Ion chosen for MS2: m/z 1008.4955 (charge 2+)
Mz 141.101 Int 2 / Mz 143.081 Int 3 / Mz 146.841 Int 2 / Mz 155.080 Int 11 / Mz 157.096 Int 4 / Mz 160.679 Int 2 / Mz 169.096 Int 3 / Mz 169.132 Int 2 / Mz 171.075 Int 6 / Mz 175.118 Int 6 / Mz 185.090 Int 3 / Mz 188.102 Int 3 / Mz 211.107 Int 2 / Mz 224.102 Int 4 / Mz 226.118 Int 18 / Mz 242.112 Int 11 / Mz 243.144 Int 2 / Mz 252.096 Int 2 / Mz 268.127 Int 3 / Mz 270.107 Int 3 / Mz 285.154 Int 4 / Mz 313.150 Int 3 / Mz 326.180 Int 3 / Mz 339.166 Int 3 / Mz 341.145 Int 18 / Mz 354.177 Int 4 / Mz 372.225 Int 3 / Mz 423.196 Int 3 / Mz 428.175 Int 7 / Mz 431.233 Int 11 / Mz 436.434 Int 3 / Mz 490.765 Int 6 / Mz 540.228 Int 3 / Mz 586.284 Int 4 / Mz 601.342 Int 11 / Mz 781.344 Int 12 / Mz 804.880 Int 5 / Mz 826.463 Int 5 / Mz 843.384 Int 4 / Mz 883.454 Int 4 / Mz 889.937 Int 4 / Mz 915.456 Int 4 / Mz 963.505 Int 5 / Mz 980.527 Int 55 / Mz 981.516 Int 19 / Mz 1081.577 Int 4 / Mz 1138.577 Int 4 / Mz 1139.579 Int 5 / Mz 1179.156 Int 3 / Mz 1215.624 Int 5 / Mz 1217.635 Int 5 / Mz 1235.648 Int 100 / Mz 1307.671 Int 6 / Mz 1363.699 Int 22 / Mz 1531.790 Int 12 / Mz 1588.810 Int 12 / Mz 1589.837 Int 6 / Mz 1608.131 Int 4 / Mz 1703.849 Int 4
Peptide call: SPGADGPAGAPGTPGPQGIAGQR 99%
Mass error: -2.8 ppm
Share of listed intensity explained: 74%
Backbone bonds with an ion: 14 of 22
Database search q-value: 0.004
Source protein: Collagen alpha-1(I) chain (COL1A1, P02452)
Protein's organism: Homo sapiens
Precursor neutral mass: 2014.976 Da
Specificity: one end was not made by the enzyme
Order taken from the database: S1-P2, P7-A8, G9-A10, P14-G15, P16-Q17, G18-I19, A20-Q22
Peaks accounted for:
1235.648: y13
980.527: y10
1363.699: y15
226.118: int(PQ)
341.145: int(PGAD)
1588.810: y18
781.344: b10
1531.790: y17
242.112: b3
155.080: int(PG)
431.233: y4
601.342: y6
428.175: b5
175.118: y1
963.505: y10-17
1217.635: y13-18
826.463: y8
1139.579: y12 iso1
157.096: a2
1138.577: y12
1703.849: y19
1081.577: y11
285.154: a4
224.102: b3-18
270.107: int(DGP)
185.090: b2
313.150: b4
169.096: int(PA)
141.101: int(PA-28)

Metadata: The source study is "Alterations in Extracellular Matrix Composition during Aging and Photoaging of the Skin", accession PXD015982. Species: Homo sapiens. Sample details: material: skin, inner arm (sun-protected); extract: insoluble ECM fraction (CNBr digest). The enzyme used for digestion was trypsin. Setup: LTQ Orbitrap Velos, HCD.